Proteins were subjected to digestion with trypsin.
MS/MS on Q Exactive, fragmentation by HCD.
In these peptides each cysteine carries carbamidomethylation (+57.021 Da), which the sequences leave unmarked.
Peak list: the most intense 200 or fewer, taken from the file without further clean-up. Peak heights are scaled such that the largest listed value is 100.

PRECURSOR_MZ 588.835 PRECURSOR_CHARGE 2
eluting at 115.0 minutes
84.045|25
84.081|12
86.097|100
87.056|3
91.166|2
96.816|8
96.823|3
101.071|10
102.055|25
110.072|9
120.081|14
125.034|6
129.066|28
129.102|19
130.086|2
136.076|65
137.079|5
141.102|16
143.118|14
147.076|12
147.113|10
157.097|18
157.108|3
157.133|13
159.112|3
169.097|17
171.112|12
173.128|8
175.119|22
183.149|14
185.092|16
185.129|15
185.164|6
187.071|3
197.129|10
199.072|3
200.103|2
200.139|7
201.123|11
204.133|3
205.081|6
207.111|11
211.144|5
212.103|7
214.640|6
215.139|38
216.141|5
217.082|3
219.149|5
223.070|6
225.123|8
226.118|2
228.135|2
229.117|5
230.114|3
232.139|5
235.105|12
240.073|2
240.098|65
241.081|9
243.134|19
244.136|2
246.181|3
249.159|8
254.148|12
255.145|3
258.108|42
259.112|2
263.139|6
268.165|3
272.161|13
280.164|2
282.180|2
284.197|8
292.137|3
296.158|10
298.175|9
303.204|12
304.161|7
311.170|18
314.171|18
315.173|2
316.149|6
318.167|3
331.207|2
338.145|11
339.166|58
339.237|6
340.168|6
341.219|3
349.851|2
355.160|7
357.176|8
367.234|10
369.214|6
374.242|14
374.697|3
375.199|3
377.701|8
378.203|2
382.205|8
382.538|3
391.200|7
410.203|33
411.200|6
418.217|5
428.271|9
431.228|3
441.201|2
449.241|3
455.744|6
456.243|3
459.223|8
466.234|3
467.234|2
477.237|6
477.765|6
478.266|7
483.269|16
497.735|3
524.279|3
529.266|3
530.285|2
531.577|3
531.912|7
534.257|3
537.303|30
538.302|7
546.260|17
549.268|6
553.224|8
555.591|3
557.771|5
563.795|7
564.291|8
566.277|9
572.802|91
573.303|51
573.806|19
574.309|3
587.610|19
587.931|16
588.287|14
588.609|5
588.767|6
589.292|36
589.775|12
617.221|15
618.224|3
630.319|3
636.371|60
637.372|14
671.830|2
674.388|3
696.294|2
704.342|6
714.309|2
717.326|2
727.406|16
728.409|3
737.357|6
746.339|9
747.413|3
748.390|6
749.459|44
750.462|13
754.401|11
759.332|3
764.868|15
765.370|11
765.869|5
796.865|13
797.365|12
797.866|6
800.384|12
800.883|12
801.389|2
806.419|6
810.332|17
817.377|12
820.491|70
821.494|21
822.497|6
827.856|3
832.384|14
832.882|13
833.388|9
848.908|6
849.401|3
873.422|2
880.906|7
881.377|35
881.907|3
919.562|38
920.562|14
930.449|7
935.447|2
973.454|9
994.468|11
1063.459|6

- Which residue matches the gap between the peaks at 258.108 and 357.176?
  Here the gap is 99.068, a match for valine (V) with its residue mass of 99.068.

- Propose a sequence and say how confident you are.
  EQVAIVYAGVK
Certainty: 99%
Could also be: none in contention

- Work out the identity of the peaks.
  147.11 → y1+ +K
246.18 → y2+ +V
303.20 → y3+ +G
374.24 → y4+ +A
537.30 → y5+ +Y
636.37 → y6+ +V
749.46 → y7+ +I
820.49 → y8+ +A
919.56 → y9+ +V
258.11 → b2+ +EQ
357.18 → b3+ +V
129.10 → y1-H2O+
130.09 → y1-NH3+
240.10 → b2-H2O+
241.08 → b2-NH3+
339.17 → b3-H2O+
410.20 → b4-H2O+
102.06 → a1+
230.11 → a2+
228.14 → int AGV
284.20 → int VAI
391.20 → int VYAG
84.05 → imm(E-H2O)
84.08 → imm(K-NH3)
86.10 → imm(L/I)
101.07 → imm(Q)
136.08 → imm(Y)
137.08 → imm(Y) M+1
259.11 → b2+ M+1
340.17 → b3-H2O+ M+1
538.30 → y5+ M+1
637.37 → y6+ M+1
750.46 → y7+ M+1
821.49 → y8+ M+1
822.50 → y8+ M+2
920.56 → y9+ M+1

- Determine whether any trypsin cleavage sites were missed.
  No missed cleavages.

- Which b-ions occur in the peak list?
  b2 and b3.